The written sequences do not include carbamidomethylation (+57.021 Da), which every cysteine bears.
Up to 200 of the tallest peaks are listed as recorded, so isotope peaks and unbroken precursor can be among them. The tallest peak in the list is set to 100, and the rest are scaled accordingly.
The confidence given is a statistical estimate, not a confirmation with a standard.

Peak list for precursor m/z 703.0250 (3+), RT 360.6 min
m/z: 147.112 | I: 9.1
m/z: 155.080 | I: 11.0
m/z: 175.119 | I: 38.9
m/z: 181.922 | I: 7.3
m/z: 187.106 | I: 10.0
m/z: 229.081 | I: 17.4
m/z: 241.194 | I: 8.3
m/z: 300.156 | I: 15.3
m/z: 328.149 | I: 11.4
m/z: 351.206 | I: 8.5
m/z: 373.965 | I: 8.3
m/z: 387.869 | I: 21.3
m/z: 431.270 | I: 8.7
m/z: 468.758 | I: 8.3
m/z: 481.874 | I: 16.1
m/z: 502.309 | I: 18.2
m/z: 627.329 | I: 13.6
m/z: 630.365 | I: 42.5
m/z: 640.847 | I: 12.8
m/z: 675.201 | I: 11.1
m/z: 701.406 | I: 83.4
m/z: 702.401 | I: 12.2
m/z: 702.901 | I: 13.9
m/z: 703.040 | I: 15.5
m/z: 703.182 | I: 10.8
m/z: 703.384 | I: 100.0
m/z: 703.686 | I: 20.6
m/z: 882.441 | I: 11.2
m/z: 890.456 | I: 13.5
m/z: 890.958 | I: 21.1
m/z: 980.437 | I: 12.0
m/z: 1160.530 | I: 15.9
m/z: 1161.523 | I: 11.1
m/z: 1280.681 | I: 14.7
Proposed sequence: [Acetyl]-ADVNEQKGFEFVAQAQKR, near certain, 99%
Theoretical neutral mass: 2106.0494 Da; Intensity explained: 49%; Protein: Alpha-soluble NSF attachment protein (TRIADDRAFT_32131, B3SAL0); Observed mass: 2106.053 Da; Stretches of unproven order: A1-D2, N4-K7, G8-E10, F11-V12, Q16-K17
Explained peaks: 175.119 is y1 | 431.270 is y3 | 502.309 is y4 | 630.365 is y5 | 701.406 is y6 | 351.206 is y6++ | 1280.681 is y11 | 640.847 is y11++ | 890.456 is y15++ | 229.081 is b2 | 328.149 is b3 | 1160.530 is b10 | 300.156 is a3 | 890.958 is y15++ iso1

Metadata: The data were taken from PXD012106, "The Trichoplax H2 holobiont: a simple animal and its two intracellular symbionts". The sample was sourced from Trichoplax sp. H2. Sample details: material: whole animals. enzyme=trypsin. Fragmentation by HCD; spectra measured on Q Exactive.